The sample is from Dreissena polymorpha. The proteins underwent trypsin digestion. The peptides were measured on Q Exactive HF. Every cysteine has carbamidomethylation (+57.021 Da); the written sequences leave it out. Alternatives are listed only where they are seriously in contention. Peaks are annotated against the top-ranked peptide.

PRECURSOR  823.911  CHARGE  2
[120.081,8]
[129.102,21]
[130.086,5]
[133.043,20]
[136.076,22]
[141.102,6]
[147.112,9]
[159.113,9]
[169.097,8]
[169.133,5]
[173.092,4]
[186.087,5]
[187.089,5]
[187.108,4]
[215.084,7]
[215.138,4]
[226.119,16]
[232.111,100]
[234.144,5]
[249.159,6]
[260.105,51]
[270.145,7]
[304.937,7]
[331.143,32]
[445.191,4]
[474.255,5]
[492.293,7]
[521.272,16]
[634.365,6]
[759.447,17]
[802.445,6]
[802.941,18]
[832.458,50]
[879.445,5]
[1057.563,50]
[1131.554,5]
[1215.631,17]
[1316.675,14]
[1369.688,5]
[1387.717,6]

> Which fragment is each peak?
y1 = 147.112; y2 = 234.144; y4 = 521.272; y7 = 832.458; y9 = 1057.563; y11 = 1215.631; y12 = 1316.675; y13 = 1387.717; b2 = 260.105; b3 = 331.143; y1-18 = 129.102; y1-17 = 130.086; a1 = 133.043; a2 = 232.111; int. AT = 173.092; int. TL = 215.138; int. PQ = 226.119

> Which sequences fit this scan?
CVATGTPQPTLTWSK
Confidence: 0.99
Other candidates: none found

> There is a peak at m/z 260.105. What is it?
The ion b2 gives the peak at m/z 260.105; it corresponds to the first 2 residues (CV), charge 1+.

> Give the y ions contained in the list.
y1, y2, y4, y7, y9, y11, y12 and y13.

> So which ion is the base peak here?
Peak at m/z 232.111, assigned a2: the first 2 residues (CV), charge 1+, minus CO.